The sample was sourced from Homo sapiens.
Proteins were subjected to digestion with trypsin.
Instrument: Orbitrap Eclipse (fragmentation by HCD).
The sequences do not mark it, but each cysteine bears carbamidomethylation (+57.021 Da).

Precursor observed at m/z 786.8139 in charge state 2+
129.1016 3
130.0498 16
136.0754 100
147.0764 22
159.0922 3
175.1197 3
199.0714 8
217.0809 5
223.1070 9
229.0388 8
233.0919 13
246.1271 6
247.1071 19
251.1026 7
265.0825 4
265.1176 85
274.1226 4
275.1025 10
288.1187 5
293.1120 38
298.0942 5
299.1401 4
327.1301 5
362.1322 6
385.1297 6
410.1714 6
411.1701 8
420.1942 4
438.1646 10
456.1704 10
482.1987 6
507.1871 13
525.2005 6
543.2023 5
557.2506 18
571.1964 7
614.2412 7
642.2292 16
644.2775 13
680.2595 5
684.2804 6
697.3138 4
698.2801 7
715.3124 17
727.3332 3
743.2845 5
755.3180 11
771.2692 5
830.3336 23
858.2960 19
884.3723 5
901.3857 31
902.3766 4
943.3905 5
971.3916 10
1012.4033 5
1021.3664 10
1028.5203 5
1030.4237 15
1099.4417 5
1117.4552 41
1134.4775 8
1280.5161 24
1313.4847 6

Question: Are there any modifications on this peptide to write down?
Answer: No, none to report.

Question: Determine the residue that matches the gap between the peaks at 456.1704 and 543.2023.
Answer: The peaks are 87.0319 apart, matching serine (S) with residue mass 87.0320.

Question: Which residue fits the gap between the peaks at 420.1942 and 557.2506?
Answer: The gap amounts to 137.0564; the matching residue is histidine (H) at residue mass 137.0589.

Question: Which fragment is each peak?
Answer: 147.0764 y1, 420.1942 y3, 557.2506 y4, 644.2775 y5, 715.3124 y6, 830.3336 y7, 901.3857 y8, 1030.4237 y9, 1117.4552 y10, 1280.5161 y11, 293.1120 b2, 456.1704 b3, 543.2023 b4, 743.2845 b6, 1313.4847 b11, 130.0498 y1-NH3, 697.3138 y6-H2O, 698.2801 y6-NH3, 884.3723 y8-NH3, 1012.4033 y9-H2O, 1099.4417 y10-H2O, 275.1025 b2-H2O, 438.1646 b3-H2O, 525.2005 b4-H2O, 265.1176 a2, 199.0714 internal SE-H2O, 217.0809 internal SE, 223.1070 internal YS-CO, 233.0919 internal YS-H2O, 246.1271 internal CI-CO, 251.1026 internal YS, 274.1226 internal CI, 288.1187 internal SEA, 298.0942 internal HC, 299.1401 internal YY-CO, 327.1301 internal YY, 385.1297 internal SHC, 136.0754 Y immonium

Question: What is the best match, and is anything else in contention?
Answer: EYYSEADASHCIQ
Posterior probability: 0.99
Alternatives: -

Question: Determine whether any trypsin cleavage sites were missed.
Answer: There are none.

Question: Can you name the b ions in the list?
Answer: b2, b3, b4, b6 and b11.